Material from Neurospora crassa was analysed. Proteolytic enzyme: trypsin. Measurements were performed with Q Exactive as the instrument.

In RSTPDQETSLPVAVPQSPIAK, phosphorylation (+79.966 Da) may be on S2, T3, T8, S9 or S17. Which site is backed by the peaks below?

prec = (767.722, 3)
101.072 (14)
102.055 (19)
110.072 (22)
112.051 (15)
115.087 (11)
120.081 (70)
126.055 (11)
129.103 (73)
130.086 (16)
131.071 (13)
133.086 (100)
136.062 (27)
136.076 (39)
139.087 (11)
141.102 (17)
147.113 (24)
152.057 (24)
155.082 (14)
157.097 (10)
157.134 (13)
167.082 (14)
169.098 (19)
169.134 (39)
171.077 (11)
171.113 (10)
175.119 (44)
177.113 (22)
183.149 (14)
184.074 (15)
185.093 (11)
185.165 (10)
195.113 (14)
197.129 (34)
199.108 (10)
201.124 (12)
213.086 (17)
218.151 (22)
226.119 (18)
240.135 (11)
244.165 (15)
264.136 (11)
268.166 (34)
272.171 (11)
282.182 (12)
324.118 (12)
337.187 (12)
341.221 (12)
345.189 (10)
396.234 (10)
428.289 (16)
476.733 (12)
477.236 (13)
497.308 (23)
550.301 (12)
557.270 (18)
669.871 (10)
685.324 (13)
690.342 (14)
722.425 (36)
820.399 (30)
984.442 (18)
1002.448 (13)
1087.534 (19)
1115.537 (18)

The modification is located at S17, i.e. RSTPDQETSLPVAVPQS[+79.9663]PIAK. Compatible with y7 at 820.399, b9 at 1002.448 and b10 at 1115.537: S17. Not compatible: S9. When tested against y7 at 820.399, b9 at 1002.448 and b10 at 1115.537, the placement at S17 holds and the placement at T8 does not. Ion(s) b5 at 557.270, y7 at 820.399 and b10 at 1115.537: match for S17, no match for T3.

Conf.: high
Explained peaks: 129.103 [y1-H2O], 722.425 [y7-H3PO4], 268.166 [int PVA], 820.399 [y7], 147.113 [y1], 497.308 [y5-H3PO4], 218.151 [y2], 1087.534 [a10], 102.055 [imm(E)], 557.270 [b5], 984.442 [b9-H2O], 1115.537 [b10], 130.086 [y1-NH3], 428.289 [y4], 101.072 [imm(Q)], 1002.448 [b9], 685.324 [b6], 201.124 [y2-NH3], 282.182 [int PIA], 345.189 [b3]